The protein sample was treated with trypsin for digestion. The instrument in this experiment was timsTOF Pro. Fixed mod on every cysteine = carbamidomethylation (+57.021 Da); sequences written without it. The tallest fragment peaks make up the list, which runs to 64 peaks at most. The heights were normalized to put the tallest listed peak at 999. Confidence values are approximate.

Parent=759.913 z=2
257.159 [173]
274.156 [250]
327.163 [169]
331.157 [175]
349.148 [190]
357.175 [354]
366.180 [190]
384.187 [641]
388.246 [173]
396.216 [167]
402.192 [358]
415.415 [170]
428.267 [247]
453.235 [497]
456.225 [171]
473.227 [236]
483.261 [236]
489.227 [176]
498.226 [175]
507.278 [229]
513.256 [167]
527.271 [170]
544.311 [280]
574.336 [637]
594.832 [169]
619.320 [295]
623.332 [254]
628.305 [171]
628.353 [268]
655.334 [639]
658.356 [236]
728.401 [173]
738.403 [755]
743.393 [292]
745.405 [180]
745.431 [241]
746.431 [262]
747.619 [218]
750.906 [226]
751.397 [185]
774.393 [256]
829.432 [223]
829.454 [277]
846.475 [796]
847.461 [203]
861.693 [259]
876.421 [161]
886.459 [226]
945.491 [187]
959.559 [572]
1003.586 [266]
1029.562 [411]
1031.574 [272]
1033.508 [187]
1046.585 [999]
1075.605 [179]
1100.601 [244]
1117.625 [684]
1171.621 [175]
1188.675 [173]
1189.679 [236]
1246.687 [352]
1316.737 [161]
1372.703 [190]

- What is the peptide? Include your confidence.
  TTAGAASLTK[+43.0058]WIQK [0.90]

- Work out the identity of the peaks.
  1046.585  y(8)
846.475  y(6)
1117.625  y(9)
384.187  b(5)-H2O
655.334  b(8)-H2O
574.336  y(4)
959.559  y(7)
1029.562  y(8)-NH3
402.192  b(5)
829.454  y(6)-NH3
774.393  b(9)
1100.601  y(9)-NH3
745.431  y(5)
473.227  b(6)
1189.679  y(10) M+1
750.906  precursor-H2O++
1372.703  b(13)
945.491  b(10)
751.397  precursor-NH3++
331.157  b(4)
1171.621  y(10)-NH3
257.159  y(2)-H2O
388.246  y(3)
728.401  y(5)-NH3
1188.675  y(10)
594.832  y(10)++
1316.737  y(12)

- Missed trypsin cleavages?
  Zero.